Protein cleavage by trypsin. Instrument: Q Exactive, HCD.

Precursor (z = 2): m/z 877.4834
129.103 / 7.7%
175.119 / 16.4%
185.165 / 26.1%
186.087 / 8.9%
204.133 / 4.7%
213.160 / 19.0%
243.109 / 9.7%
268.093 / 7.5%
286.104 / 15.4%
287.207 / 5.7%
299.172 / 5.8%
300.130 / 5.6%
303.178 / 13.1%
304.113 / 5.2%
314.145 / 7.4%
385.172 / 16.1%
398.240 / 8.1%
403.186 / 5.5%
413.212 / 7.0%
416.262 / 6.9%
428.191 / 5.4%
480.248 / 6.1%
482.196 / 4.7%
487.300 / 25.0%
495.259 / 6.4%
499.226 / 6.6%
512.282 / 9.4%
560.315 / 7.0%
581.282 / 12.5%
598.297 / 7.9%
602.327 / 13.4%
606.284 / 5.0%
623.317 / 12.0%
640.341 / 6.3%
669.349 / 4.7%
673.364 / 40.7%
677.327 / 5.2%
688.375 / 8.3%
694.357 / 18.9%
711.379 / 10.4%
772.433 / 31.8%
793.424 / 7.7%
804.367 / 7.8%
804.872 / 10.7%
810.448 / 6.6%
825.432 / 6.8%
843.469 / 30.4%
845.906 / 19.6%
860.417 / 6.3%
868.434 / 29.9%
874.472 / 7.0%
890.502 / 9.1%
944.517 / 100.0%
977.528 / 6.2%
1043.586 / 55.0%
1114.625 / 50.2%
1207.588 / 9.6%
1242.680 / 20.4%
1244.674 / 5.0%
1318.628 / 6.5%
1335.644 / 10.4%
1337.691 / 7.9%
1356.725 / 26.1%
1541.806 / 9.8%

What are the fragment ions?
y1	175.119
a2	185.165
int GQ	186.087
b2	213.160
int QN	243.109
int IGQ	299.172
int GQN	300.130
y2	303.178
int NQA	314.145
b4	398.240
int IGQN	413.212
y3	416.262
int GQNQ	428.191
y4	487.300
b5-17	495.259
b5	512.282
y5	602.327
b6-17	623.317
b6	640.341
y6	673.364
b7-17	694.357
b7	711.379
y7	772.433
b8-17	793.424
b8	810.448
y8	843.469
y9	944.517
y10	1043.586
y11	1114.625
y12	1242.680
y13	1356.725
y15	1541.806

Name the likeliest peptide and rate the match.
VIGQNQAVTAVADAIQR
Conf.: 99%
Runners-up: none